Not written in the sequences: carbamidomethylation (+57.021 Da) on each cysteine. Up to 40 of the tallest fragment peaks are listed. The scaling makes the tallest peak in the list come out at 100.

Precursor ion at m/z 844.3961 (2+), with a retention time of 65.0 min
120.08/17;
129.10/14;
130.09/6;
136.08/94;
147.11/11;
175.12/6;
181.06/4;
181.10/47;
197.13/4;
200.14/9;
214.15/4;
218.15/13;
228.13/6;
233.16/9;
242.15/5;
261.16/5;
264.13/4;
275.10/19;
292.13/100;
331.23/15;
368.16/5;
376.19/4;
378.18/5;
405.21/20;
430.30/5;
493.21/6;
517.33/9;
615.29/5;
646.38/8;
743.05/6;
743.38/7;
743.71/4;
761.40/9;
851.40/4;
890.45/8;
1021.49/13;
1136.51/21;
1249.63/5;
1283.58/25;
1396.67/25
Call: YQLFDMEDESVLAK
Assignment confidence: firm
Other possibilities: n/a
Backbone bonds with an ion: 12 of 13; Precursor neutral mass: 1686.778 Da; Stretches of unproven order: Y1-Q2
Peak identities:
120.08 → immonium F
129.10 → y1-H2O+
130.09 → y1-NH3+
136.08 → immonium Y
147.11 → y1+
200.14 → y2-H2O+
214.15 → int. QL-CO
218.15 → y2+
233.16 → int. LF-CO
242.15 → int. QL
261.16 → int. LF
264.13 → a2+
275.10 → b2-NH3+
292.13 → b2+
331.23 → y3+
376.19 → int. LFD
405.21 → b3+
430.30 → y4+
517.33 → y5+
646.38 → y6+
761.40 → y7+
890.45 → y8+
1021.49 → y9+
1136.51 → y10+
1283.58 → y11+
1396.67 → y12+

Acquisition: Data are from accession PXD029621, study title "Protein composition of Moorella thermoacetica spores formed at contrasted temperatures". Sampled organism(s): Moorella thermoacetica ATCC 39073. The study asks how sporulation temperature affects the structure and protein composition of Moorella thermoacetica spores. Spores were produced at the optimal (55 °C) or low-limit (45 °C) temperature, and total spore protein extracts were compared by label-free shotgun proteomics on three biological replicates per temperature. Sample conditions: strain: ATCC 39073; material: spores; treatment: sporulation at 55 °C; medium: meat liver agar; extract: total spore protein extract. The protein sample was treated with trypsin for digestion. Acquisition details: instrument Exactive Plus, fragmentation HCD.